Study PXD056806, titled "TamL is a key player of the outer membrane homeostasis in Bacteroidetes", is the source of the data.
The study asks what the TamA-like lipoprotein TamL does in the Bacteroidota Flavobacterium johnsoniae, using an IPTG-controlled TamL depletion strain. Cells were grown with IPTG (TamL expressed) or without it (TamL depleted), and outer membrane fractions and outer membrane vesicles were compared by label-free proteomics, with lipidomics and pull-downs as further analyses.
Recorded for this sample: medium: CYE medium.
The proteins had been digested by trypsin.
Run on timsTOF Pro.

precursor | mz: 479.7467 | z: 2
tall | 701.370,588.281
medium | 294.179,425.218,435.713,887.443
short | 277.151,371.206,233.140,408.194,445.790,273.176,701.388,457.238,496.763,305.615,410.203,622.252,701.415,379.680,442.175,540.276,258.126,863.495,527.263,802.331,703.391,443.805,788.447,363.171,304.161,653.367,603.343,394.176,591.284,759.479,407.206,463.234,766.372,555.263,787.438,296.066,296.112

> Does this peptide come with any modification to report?
The answer is no.

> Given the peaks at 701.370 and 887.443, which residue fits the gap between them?
The step is 186.073; tryptophan (W) has residue mass 186.079 and matches it.

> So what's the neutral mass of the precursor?
957.479 Da, which is the difference m/z − 1.00728 multiplied by 2.

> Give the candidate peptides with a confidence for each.
AWIYMFK - confident

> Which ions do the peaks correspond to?
- b2+, 258.126
- y2-NH3+, 277.151
- y2+, 294.179
- b3+, 371.206
- y3-H2O+, 407.206
- y3-NH3+, 408.194
- y3+, 425.218
- y6-NH3++, 435.713
- internal YMF, 442.175
- internal WIY, 463.234
- internal IYMF, 555.263
- y4+, 588.281
- y5+, 701.370
- y6+, 887.443

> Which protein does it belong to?
DUF983 domain-containing protein (BKM63_09655, A0A1J7CK00), residues 110 to 116; number of other genes with the same peptide: 1.

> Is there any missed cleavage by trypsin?
None.